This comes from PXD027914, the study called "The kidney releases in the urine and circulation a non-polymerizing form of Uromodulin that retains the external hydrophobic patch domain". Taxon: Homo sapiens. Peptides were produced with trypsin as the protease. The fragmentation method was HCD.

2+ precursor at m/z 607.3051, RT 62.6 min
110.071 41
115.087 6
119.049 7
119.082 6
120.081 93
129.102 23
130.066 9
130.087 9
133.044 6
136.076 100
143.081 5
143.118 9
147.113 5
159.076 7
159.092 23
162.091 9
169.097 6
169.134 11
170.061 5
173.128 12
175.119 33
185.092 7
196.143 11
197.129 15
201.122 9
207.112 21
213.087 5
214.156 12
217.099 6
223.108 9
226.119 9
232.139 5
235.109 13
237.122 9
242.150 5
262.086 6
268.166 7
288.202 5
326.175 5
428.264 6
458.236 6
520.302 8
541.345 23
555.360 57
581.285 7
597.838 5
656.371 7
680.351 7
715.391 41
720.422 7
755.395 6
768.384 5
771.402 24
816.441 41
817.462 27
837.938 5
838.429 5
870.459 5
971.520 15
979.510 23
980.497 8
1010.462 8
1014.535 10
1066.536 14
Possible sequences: {"FSYTC(cam)PAVLR": 0.99}
Bonds covered: 7 of 9
Protein: Ephrin type-B receptor 6 (EPHB6, O15197)
Position in protein: 228-237
Species: Homo sapiens
Cleavage: one end was not made by the enzyme
Assigned peaks: F immonium (120.081), C(cam) immonium (133.044), Y immonium (136.076), PA internal (169.097), y1 (175.119), a2 (207.112), b2-H2O (217.099), b2 (235.109), TC(cam) internal (262.086), PAV internal (268.166), y2 (288.202), y5 (555.360), y6 (715.391), y7 (816.441), y8 (979.510), y9 (1066.536)